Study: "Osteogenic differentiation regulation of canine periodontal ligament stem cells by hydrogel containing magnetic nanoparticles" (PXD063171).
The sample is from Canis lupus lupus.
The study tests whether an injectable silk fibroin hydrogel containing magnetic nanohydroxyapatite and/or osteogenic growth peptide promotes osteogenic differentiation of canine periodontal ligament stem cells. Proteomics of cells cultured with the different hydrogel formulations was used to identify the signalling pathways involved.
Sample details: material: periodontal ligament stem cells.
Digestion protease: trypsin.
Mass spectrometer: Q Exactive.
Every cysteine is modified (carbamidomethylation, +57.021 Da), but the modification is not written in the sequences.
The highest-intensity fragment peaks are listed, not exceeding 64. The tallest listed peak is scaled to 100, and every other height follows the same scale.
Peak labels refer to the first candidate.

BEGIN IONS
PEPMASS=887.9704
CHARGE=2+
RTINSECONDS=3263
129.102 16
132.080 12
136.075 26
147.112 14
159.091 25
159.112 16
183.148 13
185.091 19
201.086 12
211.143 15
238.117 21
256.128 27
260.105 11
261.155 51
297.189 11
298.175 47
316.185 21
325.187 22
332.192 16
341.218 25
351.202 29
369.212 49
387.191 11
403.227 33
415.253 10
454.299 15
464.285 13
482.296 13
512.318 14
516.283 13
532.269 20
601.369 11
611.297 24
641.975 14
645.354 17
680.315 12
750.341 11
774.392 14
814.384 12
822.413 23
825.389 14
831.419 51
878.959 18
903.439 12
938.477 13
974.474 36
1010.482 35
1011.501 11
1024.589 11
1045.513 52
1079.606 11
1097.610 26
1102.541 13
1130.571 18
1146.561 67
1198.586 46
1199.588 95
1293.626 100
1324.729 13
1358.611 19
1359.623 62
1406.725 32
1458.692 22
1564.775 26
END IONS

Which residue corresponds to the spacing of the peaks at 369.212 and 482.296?
Delta = 113.084; match: leucine or isoleucine (L/I) (residue mass 113.084).

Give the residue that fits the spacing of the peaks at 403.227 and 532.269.
Gap 129.042: glutamate (E), residue mass 129.043.

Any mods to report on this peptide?
No, nothing to report.

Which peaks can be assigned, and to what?
m/z 147.11: y1 +K
m/z 261.16: y3 +GG
m/z 332.19: y4 +A
m/z 403.23: y5 +A
m/z 532.27: y6 +E
m/z 645.35: y7 +I
m/z 774.39: y8 +E
m/z 903.44: y9 +E
m/z 974.47: y10 +A
m/z 1045.51: y11 +A
m/z 1146.56: y12 +T
m/z 1293.63: y13 +F
m/z 1564.78: y16 +GTI
m/z 831.42: y17++ +P
m/z 211.14: b2 +LP
m/z 369.21: b4 +GT
m/z 482.30: b5 +I
m/z 1130.57: b11
m/z 129.10: y1-H2O
m/z 822.41: y17-H2O++
m/z 351.20: b4-H2O
m/z 464.29: b5-H2O
m/z 183.15: a2
m/z 341.22: a4
m/z 454.30: a5
m/z 878.96: parent-H2O++
m/z 201.09: int AE
m/z 238.12: int PGT-H2O
m/z 256.13: int PGT
m/z 516.28: int PGTIF

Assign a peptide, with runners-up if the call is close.
LPGTIFTAAEEIEAAGGK
How sure: 0.90
Close rivals: nothing close

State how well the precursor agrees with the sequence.
Expected m/z 887.9647; deviation +6.4 ppm.

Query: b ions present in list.
b2, b4, b5 and b11.